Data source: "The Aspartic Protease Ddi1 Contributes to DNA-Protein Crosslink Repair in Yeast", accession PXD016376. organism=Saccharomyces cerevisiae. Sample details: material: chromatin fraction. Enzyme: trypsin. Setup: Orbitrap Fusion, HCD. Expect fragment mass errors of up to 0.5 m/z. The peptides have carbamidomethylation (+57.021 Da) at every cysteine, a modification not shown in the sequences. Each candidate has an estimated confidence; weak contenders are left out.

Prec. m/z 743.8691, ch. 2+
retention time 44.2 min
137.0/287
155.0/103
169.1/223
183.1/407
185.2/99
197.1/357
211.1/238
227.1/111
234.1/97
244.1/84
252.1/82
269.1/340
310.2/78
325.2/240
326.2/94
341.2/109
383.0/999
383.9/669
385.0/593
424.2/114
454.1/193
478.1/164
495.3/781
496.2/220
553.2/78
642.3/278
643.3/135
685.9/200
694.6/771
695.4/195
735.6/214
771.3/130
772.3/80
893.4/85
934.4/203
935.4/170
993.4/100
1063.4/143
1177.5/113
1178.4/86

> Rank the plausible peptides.
VPLNEYEFPENK(+8) (high, 99%)

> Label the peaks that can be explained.
155.0  y1
269.1  y2
495.3  y4
642.3  y5
771.3  y6
934.4  y7
1063.4  y8
1177.5  y9
694.6  y11(2+)
197.1  b2
310.2  b3
424.2  b4
553.2  b5
137.0  y1-18
252.1  y2-17
478.1  y4-17
169.1  a2
496.2  y4+i
643.3  y5+i
772.3  y6+i
1178.4  y9+i

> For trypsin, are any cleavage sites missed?
None present.

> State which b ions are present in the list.
b2, b3, b4 and b5.

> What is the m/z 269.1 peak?
The peak at m/z 269.1 is y2: the last 2 residues (NK), charge 1+.

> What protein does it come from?
ATP-dependent RNA helicase HAS1 (HAS1, Q03532), residues 410 to 421.